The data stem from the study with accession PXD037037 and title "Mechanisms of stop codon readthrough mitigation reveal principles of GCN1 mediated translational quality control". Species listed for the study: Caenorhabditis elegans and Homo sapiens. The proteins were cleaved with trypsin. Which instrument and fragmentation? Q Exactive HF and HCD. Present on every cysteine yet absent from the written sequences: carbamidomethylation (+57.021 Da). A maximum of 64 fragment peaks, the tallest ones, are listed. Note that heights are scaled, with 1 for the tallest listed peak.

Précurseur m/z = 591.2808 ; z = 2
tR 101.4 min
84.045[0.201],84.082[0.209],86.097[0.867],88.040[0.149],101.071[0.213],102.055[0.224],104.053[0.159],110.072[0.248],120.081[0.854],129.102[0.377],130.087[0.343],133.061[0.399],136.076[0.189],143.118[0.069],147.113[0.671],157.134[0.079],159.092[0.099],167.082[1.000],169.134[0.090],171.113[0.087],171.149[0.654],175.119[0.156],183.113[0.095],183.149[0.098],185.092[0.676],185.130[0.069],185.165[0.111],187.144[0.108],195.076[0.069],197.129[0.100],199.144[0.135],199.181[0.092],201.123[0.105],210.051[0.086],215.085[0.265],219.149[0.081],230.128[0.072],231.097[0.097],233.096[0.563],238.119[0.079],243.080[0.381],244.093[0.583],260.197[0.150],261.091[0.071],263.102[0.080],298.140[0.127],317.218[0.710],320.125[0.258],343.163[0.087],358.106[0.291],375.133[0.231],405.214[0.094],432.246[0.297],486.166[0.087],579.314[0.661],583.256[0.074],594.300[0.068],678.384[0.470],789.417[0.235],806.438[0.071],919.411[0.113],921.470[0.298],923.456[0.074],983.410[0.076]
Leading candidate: EMDQVFDGLK 99%
Precursor mass error: +3.1 ppm
Bond coverage: 8 of 9
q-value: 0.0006
From protein: Transmembrane GTPase fzo-1 (fzo-1, Q23424)
Protein positions: 704-713
Taxon: Caenorhabditis elegans
Precursor neutral mass: 1180.547 Da
Matched peaks:
* 84.045 = Imm-E-H2O
* 84.082 = Imm-K-NH3
* 86.097 = Imm-L/I
* 88.040 = Imm-D
* 101.071 = Imm-Q
* 102.055 = a1+
* 104.053 = Imm-M
* 120.081 = Imm-F
* 129.102 = y1-H2O+
* 130.087 = y1-NH3+
* 143.118 = internal-GL-CO
* 147.113 = y1+
* 171.113 = internal-GL
* 233.096 = a2+
* 243.080 = b2-H2O+
* 244.093 = internal-DQ
* 260.197 = y2+
* 261.091 = b2+
* 263.102 = internal-FD
* 317.218 = y3+
* 320.125 = internal-FDG
* 343.163 = internal-DQV
* 358.106 = b3-H2O+
* 375.133 = internal-MDQ
* 432.246 = y4+
* 486.166 = b4-H2O+
* 579.314 = y5+
* 678.384 = y6+
* 789.417 = y7-NH3+
* 806.438 = y7+
* 921.470 = y8+